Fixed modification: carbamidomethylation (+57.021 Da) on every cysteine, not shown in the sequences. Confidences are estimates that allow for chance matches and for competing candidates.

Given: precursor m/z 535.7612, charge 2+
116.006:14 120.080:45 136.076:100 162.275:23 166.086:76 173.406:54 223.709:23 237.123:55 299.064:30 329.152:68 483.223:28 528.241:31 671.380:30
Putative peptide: AGADNVLTYF (85%)
Modified residues: none
Molecular formula: C49H71N11O16
Monoisotopic mass: 1069.5080 Da
Precursor error: -0.2 ppm
Bonds covered: 3 of 9
Precursor neutral mass: 1069.508 Da
Termini: one end was not made by the enzyme
Residues the ladder does not order: A1-V6, L7-T8
Fragment matches: 166.086 -> y1, 329.152 -> y2, 528.241 -> b6, 120.080 -> imm F, 136.076 -> imm Y

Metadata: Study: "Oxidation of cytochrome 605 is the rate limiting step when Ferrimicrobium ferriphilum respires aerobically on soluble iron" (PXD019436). The sample was sourced from Ferrimicrobium acidiphilum DSM 19497. Sample details: strain: DSM 19497; material: cells. The peptides come from proteins digested with trypsin. The spectra come from Orbitrap Fusion, and fragmentation was by HCD.